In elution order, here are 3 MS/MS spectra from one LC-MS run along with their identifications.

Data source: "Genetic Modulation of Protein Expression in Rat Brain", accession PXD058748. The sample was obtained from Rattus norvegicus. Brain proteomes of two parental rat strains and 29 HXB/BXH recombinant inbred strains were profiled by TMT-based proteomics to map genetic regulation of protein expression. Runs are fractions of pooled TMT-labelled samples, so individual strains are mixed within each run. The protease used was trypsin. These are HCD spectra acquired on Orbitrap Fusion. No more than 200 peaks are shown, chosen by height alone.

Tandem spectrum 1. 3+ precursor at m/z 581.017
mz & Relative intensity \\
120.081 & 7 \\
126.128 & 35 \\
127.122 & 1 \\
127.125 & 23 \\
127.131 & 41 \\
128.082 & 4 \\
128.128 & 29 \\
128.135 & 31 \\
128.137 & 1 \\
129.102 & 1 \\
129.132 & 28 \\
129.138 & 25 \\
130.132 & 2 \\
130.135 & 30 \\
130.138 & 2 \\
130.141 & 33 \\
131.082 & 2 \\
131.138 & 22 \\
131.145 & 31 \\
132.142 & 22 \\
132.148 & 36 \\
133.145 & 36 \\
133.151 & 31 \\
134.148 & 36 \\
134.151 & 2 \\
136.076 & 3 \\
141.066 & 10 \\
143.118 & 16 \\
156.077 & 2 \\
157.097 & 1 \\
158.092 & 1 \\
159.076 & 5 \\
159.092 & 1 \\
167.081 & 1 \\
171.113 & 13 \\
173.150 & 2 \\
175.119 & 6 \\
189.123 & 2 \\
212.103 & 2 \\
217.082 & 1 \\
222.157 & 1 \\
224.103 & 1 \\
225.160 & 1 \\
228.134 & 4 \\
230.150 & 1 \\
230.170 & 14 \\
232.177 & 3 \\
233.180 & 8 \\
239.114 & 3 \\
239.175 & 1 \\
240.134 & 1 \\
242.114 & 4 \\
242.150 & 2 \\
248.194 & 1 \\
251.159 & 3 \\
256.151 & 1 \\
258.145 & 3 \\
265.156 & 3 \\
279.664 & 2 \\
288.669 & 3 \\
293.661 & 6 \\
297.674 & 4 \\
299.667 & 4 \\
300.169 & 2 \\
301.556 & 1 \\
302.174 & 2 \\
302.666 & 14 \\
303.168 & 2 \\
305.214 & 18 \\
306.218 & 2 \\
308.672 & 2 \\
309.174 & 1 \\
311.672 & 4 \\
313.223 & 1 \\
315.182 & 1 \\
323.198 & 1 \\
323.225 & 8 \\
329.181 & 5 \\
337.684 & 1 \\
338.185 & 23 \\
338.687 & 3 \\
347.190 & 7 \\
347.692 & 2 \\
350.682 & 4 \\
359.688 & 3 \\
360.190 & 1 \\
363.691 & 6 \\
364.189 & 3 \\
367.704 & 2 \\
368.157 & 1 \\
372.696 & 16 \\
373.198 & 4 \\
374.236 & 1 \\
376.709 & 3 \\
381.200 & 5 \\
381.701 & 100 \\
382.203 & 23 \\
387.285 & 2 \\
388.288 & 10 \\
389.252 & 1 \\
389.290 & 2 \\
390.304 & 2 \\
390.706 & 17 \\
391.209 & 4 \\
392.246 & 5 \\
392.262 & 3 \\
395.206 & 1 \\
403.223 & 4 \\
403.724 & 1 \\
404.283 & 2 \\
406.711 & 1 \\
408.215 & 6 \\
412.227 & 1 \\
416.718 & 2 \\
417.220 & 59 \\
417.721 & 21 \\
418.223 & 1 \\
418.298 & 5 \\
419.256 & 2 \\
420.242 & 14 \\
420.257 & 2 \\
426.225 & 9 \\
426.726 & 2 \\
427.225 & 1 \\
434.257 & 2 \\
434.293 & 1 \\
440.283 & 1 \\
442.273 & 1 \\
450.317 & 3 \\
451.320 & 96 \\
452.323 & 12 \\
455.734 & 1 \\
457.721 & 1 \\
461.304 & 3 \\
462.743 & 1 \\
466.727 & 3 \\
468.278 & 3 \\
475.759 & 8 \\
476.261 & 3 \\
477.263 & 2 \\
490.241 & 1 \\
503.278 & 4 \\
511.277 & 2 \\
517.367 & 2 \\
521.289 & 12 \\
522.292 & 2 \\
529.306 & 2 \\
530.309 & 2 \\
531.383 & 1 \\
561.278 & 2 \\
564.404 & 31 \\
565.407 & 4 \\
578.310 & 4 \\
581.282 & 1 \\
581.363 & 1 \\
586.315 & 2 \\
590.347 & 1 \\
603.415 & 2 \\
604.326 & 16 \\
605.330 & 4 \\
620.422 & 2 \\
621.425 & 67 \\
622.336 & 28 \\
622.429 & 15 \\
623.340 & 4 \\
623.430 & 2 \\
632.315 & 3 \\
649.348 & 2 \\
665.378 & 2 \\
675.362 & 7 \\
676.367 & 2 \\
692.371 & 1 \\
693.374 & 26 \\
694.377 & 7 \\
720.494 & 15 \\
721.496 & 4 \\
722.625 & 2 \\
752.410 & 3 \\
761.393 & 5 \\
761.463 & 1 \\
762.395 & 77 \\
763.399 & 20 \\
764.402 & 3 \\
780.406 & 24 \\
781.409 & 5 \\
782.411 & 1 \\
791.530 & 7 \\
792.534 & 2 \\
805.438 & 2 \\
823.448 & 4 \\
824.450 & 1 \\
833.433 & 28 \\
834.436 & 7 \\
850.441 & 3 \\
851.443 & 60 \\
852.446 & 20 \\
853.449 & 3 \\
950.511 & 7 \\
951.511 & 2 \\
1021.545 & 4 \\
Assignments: 451.320 = y1 +K[TMTpro], 564.404 = y2 +L, 621.425 = y3 +G, 720.494 = y4 +V, 791.530 = y5 +A, 420.242 = b1 +[TMTpro]-D, 521.289 = b2 +T, 622.336 = b3 +T, 693.374 = b4 +A, 780.406 = b5 +S, 851.443 = b6 +A, 950.511 = b7 +V, 1021.545 = b8 +A, 434.293 = y1-NH3, 603.415 = y3-H2O, 503.278 = b2-H2O, 604.326 = b3-H2O, 675.362 = b4-H2O, 762.395 = b5-H2O, 833.433 = b6-H2O, 392.246 = a1, 665.378 = a4, 752.410 = a5, 823.448 = a6, 129.102 = VG-CO internal, 131.082 = AS-CO internal, 141.066 = AS-H2O internal, 143.118 = AV-CO internal, 157.097 = VG internal, 159.076 = AS internal, 171.113 = AV internal, 228.134 = AVG internal, 240.134 = SAV-H2O internal, 242.150 = AVA internal, 258.145 = SAV internal, 329.181 = ASAV internal, 305.214 = intact tag, 126.128 = reporter, 127.122 = reporter, 127.125 = reporter, 127.131 = reporter, 128.128 = reporter, 128.135 = reporter, 128.137 = reporter, 129.132 = reporter, 129.138 = reporter, 130.132 = reporter, 130.135 = reporter, 130.138 = reporter, 130.141 = reporter, 131.138 = reporter, 131.145 = reporter, 132.142 = reporter, 132.148 = reporter, 133.145 = reporter, 133.151 = reporter, 134.148 = reporter, 134.151 = reporter, 306.218 = intact tag isotope, 452.323 = y1 isotope, 522.292 = b2 isotope, 565.407 = y2 isotope, 605.330 = b3-H2O isotope, 622.429 = y3 isotope, 623.340 = b3 isotope, 623.430 = y3 2nd isotope, 676.367 = b4-H2O isotope, 694.377 = b4 isotope, 721.496 = y4 isotope, 763.399 = b5-H2O isotope, 764.402 = b5-H2O 2nd isotope, 781.409 = b5 isotope, 782.411 = b5 2nd isotope, 792.534 = y5 isotope, 824.450 = a6 isotope, 834.436 = b6-H2O isotope, 852.446 = b6 isotope, 853.449 = b6 2nd isotope, 951.511 = b7 isotope
Interpretation: [TMTpro]-DTTASAVAVGLK[TMTpro]
Est. probability: 99%
PTMs: a TMTpro tag on the N-terminus and a TMTpro tag on K12
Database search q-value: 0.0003
Source protein: Trifunctional enzyme subunit alpha, mitochondrial (Hadha, Q64428)
Protein positions: 520-531
Order taken from the database: none

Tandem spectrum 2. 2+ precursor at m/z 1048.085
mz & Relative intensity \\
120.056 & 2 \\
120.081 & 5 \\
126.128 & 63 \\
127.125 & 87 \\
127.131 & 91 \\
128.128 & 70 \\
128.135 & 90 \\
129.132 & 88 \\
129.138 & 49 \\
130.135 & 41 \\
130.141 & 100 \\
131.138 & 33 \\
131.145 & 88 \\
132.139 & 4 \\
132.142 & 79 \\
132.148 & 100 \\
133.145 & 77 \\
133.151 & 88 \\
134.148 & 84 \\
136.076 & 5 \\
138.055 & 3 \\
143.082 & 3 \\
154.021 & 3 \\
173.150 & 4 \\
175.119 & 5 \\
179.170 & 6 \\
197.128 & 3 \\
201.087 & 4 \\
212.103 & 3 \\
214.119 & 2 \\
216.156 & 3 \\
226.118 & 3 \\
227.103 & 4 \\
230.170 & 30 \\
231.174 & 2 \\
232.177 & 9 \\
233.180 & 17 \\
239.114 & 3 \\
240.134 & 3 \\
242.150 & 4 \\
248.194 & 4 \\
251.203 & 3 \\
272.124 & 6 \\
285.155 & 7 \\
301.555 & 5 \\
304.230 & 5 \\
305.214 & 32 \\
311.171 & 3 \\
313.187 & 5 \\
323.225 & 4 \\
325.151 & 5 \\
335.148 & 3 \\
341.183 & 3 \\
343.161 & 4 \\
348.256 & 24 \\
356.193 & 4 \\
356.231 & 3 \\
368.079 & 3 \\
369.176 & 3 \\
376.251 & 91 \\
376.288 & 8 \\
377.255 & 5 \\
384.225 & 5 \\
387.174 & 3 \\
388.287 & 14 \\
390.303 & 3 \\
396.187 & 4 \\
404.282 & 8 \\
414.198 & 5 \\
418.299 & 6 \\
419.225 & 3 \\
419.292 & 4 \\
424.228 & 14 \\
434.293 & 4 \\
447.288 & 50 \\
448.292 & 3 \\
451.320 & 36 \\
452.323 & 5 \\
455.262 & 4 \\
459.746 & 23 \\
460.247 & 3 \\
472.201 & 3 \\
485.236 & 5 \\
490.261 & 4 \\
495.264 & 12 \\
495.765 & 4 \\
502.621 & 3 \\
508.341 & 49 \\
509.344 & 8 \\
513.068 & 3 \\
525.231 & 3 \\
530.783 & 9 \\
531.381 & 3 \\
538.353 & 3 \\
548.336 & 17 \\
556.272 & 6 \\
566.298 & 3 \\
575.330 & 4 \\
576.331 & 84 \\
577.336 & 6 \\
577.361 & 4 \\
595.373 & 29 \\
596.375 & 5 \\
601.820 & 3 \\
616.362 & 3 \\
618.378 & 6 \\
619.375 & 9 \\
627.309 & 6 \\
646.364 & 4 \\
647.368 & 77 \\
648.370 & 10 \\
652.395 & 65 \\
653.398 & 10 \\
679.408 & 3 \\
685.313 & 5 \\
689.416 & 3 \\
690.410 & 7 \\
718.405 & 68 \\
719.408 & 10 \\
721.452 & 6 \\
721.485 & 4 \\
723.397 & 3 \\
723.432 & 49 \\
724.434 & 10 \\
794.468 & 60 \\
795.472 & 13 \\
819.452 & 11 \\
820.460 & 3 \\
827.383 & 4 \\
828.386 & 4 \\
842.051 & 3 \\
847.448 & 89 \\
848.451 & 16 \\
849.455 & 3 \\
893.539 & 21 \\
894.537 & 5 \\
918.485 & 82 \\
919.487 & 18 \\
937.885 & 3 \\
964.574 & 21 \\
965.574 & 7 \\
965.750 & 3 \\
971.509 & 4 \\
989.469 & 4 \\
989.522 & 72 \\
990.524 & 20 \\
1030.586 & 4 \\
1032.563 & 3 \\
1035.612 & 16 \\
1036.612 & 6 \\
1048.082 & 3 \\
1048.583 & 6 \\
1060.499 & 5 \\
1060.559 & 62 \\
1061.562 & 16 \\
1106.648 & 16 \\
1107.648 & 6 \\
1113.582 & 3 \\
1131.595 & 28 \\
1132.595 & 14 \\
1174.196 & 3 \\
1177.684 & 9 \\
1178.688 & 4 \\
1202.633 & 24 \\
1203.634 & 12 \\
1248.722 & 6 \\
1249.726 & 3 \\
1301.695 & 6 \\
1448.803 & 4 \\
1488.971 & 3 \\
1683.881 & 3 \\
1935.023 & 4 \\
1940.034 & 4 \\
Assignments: 451.320 = y1 +K[TMTpro], 508.341 = y2 +G, 595.373 = y3 +S, 652.395 = y4 +G, 723.432 = y5 +A, 794.468 = y6 +A, 893.539 = y7 +V, 964.574 = y8 +A, 1035.612 = y9 +A, 1106.648 = y10 +A, 1177.684 = y11 +A, 1248.722 = y12 +A, 1448.803 = y14 +AE, 376.251 = b1 +[TMTpro]-A, 447.288 = b2 +A, 576.331 = b3 +E, 647.368 = b4 +A, 718.405 = b5 +A, 847.448 = b6 +E, 918.485 = b7 +A, 989.522 = b8 +A, 1060.559 = b9 +A, 1131.595 = b10 +A, 1202.633 = b11 +A, 1301.695 = b12 +V, 434.293 = y1-NH3, 577.361 = y3-H2O, 971.509 = b8-H2O, 1113.582 = b10-H2O, 348.256 = a1, 419.292 = a2, 548.336 = a3, 619.375 = a4, 690.410 = a5, 819.452 = a6, 1032.563 = a9, 1048.082 = p++, 143.082 = AA internal, 201.087 = AE internal, 214.119 = AAA internal, 242.150 = AAV internal, 272.124 = AEA internal, 285.155 = AAAA internal, 313.187 = AAAV internal, 343.161 = AEAA internal, 305.214 = intact tag, 126.128 = reporter, 127.125 = reporter, 127.131 = reporter, 128.128 = reporter, 128.135 = reporter, 129.132 = reporter, 129.138 = reporter, 130.135 = reporter, 130.141 = reporter, 131.138 = reporter, 131.145 = reporter, 132.139 = reporter, 132.142 = reporter, 132.148 = reporter, 133.145 = reporter, 133.151 = reporter, 134.148 = reporter, 377.255 = b1 isotope, 448.292 = b2 isotope, 452.323 = y1 isotope, 509.344 = y2 isotope, 577.336 = b3 isotope, 596.375 = y3 isotope, 648.370 = b4 isotope, 653.398 = y4 isotope, 719.408 = b5 isotope, 724.434 = y5 isotope, 795.472 = y6 isotope, 820.460 = a6 isotope, 848.451 = b6 isotope, 849.455 = b6 2nd isotope, 894.537 = y7 isotope, 919.487 = b7 isotope, 965.574 = y8 isotope, 990.524 = b8 isotope, 1036.612 = y9 isotope, 1048.583 = p++ isotope, 1061.562 = b9 isotope, 1107.648 = y10 isotope, 1132.595 = b10 isotope, 1178.688 = y11 isotope, 1203.634 = b11 isotope, 1249.726 = y12 isotope
Interpretation: [TMTpro]-AAEAAEAAAAAVAAGSGK[TMTpro]
Est. probability: 99%
PTMs: a TMTpro tag on the N-terminus and a TMTpro tag on K18
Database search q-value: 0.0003
Source protein: Zinc finger TRAF-type-containing protein 1 (Zftraf1, P0DW89)
Protein positions: 78-95
Order taken from the database: none

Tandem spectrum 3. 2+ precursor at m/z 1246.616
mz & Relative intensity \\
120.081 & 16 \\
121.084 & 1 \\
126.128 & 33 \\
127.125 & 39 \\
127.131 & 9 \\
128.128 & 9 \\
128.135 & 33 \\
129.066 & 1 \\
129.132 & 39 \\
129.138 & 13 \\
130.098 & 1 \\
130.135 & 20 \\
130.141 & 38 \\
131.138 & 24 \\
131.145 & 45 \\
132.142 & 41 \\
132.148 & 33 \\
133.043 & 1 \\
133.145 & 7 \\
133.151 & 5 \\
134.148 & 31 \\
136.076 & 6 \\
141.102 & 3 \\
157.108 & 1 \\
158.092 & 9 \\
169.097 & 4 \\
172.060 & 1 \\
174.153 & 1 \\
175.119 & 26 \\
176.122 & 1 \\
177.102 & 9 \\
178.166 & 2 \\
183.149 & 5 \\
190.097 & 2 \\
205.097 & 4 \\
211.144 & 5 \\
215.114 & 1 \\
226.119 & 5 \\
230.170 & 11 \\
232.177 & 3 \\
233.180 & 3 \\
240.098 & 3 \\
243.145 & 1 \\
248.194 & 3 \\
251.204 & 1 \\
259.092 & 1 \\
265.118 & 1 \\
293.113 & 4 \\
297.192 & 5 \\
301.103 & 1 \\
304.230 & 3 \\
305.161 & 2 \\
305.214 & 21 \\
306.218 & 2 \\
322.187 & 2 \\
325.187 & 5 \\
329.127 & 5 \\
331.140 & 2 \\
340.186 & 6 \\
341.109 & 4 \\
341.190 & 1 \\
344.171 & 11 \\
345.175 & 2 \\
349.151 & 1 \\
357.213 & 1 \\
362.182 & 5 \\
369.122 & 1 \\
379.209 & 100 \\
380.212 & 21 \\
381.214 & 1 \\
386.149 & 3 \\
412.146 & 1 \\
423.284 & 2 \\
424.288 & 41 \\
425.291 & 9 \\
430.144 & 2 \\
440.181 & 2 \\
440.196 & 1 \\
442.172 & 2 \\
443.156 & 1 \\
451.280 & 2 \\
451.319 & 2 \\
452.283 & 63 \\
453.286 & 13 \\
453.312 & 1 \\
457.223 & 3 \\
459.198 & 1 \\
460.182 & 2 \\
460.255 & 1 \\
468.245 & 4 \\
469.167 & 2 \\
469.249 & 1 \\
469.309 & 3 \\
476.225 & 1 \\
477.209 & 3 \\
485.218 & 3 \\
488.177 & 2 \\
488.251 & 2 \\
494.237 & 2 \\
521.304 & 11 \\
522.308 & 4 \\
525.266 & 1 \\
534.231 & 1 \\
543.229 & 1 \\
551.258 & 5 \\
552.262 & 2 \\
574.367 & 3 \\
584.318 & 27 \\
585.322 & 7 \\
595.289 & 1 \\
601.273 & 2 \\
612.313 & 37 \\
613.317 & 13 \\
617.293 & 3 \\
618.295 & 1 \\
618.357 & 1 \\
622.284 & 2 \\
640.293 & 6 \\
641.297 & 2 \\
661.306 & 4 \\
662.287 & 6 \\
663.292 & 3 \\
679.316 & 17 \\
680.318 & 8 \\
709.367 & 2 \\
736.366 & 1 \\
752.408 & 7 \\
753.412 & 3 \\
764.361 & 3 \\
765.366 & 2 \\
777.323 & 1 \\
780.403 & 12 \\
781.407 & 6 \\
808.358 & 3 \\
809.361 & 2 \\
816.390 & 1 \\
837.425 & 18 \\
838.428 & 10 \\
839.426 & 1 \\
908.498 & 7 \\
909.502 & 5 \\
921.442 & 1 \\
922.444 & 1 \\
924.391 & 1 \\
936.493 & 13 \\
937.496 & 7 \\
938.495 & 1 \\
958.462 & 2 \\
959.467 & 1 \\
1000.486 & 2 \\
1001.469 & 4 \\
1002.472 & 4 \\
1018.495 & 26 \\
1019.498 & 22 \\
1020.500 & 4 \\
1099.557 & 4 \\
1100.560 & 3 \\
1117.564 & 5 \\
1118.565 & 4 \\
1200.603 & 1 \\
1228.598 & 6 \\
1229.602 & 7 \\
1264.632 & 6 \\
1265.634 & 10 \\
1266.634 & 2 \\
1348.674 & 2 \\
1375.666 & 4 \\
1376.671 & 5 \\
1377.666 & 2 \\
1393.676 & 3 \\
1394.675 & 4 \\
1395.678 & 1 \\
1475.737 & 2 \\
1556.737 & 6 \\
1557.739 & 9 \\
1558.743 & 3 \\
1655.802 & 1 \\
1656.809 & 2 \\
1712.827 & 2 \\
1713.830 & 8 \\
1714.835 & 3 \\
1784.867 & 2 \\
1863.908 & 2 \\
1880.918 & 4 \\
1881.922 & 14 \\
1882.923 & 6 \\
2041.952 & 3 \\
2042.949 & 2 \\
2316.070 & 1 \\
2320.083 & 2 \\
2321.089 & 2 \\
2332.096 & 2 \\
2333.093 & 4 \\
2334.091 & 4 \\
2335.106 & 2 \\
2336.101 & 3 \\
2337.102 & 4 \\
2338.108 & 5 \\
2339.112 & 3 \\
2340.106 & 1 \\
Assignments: 175.119 = y1 +R, 322.187 = y2 +F, 379.209 = y3 +G, 494.237 = y4 +D, 551.258 = y5 +G, 679.316 = y6 +Q, 808.358 = y7 +E, 921.442 = y8 +L, 1018.495 = y9 +P, 1117.564 = y10 +V, 1264.632 = y11 +F, 1393.676 = y12 +E, 1556.737 = y13 +Y, 1655.802 = y14 +V, 1712.827 = y15 +G, 1880.918 = y17 +PA, 452.283 = b1 +[TMTpro]-F, 612.313 = b2 +C[Carbamidomethyl], 709.367 = b3 +P, 780.403 = b4 +A, 837.425 = b5 +G, 936.493 = b6 +V, 1099.557 = b7 +Y, 1228.598 = b8 +E, 1375.666 = b9 +F, 157.108 = y1-H2O, 158.092 = y1-NH3, 305.161 = y2-NH3, 362.182 = y3-NH3, 476.225 = y4-H2O, 477.209 = y4-NH3, 534.231 = y5-NH3, 661.306 = y6-H2O, 662.287 = y6-NH3, 1000.486 = y9-H2O, 1001.469 = y9-NH3, 424.288 = a1, 584.318 = a2, 752.408 = a4, 908.498 = a6, 1200.603 = a8, 129.066 = AG internal, 141.102 = PA-CO internal, 169.097 = PA internal, 177.102 = GF-CO internal, 183.149 = PL-CO internal, 205.097 = GF internal, 211.144 = PL internal, 226.119 = PAG internal, 265.118 = YE-CO internal, 293.113 = YE internal, 325.187 = PAGV internal, 329.127 = C[Carbamidomethyl]PA internal, 340.186 = PLE internal, 386.149 = C[Carbamidomethyl]PAG internal, 440.181 = YEF internal, 468.245 = PLEQ internal, 488.251 = PAGVY internal, 525.266 = PLEQG internal, 617.293 = PAGVYE internal, 640.293 = PLEQGD internal, 120.081 = imm. F, 133.043 = imm. C(cam), 136.076 = imm. Y, 305.214 = intact tag, 126.128 = reporter, 127.125 = reporter, 127.131 = reporter, 128.128 = reporter, 128.135 = reporter, 129.132 = reporter, 129.138 = reporter, 130.135 = reporter, 130.141 = reporter, 131.138 = reporter, 131.145 = reporter, 132.142 = reporter, 132.148 = reporter, 133.145 = reporter, 133.151 = reporter, 134.148 = reporter, 121.084 = imm. F isotope, 176.122 = y1 isotope, 306.218 = intact tag isotope, 341.190 = PLE internal isotope, 380.212 = y3 isotope, 381.214 = y3 2nd isotope, 425.291 = a1 isotope, 453.286 = b1 isotope, 469.249 = PLEQ internal isotope, 552.262 = y5 isotope, 585.322 = a2 isotope, 613.317 = b2 isotope, 618.295 = PAGVYE internal isotope, 641.297 = PLEQGD internal isotope, 663.292 = y6-NH3 isotope, 680.318 = y6 isotope, 753.412 = a4 isotope, 781.407 = b4 isotope, 809.361 = y7 isotope, 838.428 = b5 isotope, 839.426 = b5 2nd isotope, 909.502 = a6 isotope, 922.444 = y8 isotope, 937.496 = b6 isotope, 938.495 = b6 2nd isotope, 1002.472 = y9-NH3 isotope, 1019.498 = y9 isotope, 1020.500 = y9 2nd isotope, 1100.560 = b7 isotope, 1118.565 = y10 isotope, 1229.602 = b8 isotope, 1265.634 = y11 isotope, 1266.634 = y11 2nd isotope, 1376.671 = b9 isotope, 1377.666 = b9 2nd isotope, 1394.675 = y12 isotope, 1395.678 = y12 2nd isotope, 1557.739 = y13 isotope, 1558.743 = y13 2nd isotope, 1656.809 = y14 isotope
Interpretation: [TMTpro]-FC[Carbamidomethyl]PAGVYEFVPLEQGDGFR
Est. probability: 99%
PTMs: a TMTpro tag on the N-terminus and carbamidomethylation on C2
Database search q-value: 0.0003
Source protein: Electron transfer flavoprotein-ubiquinone oxidoreductase, mitochondrial (Etfdh, Q6UPE1)
Protein positions: 559-577
Order taken from the database: none